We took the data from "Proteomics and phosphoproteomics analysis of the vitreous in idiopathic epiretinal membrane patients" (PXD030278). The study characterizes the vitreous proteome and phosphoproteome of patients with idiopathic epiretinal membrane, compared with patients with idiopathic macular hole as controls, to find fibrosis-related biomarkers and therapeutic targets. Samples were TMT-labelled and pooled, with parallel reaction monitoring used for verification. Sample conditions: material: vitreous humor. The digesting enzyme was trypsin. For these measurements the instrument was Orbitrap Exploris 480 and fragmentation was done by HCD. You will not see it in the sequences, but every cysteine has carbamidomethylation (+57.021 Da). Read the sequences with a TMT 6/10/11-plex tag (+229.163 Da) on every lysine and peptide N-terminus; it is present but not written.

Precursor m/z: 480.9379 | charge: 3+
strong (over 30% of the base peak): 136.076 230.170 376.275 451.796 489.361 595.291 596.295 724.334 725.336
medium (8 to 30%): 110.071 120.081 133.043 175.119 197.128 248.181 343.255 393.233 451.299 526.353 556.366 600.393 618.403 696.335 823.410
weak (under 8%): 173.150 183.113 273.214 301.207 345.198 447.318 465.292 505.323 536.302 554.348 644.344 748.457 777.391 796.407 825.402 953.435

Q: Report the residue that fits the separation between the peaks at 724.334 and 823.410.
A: The distance between the peaks is 99.076, which fits the residue mass of valine (V), 99.068.

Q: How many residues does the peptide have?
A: It contains 8 residues.

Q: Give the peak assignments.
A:
mz,ion
376.275,y1
489.361,y2
618.403,y3
393.233,b1
595.291,b3
724.334,b4
823.410,b5
600.393,y3-H2O
696.335,a4
136.076,immonium Y
230.170,whole tag

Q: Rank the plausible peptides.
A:
#1 YSDEVELK, confident, 99%

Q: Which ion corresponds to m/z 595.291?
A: m/z 595.291 is b3: the first 3 residues (YSD), charge 1+.

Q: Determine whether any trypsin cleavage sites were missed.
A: Missed sites: 0.

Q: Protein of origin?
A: Neogenin (NEO1, Q92859), residues 231 to 238.

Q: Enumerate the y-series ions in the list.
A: y1, y2 and y3.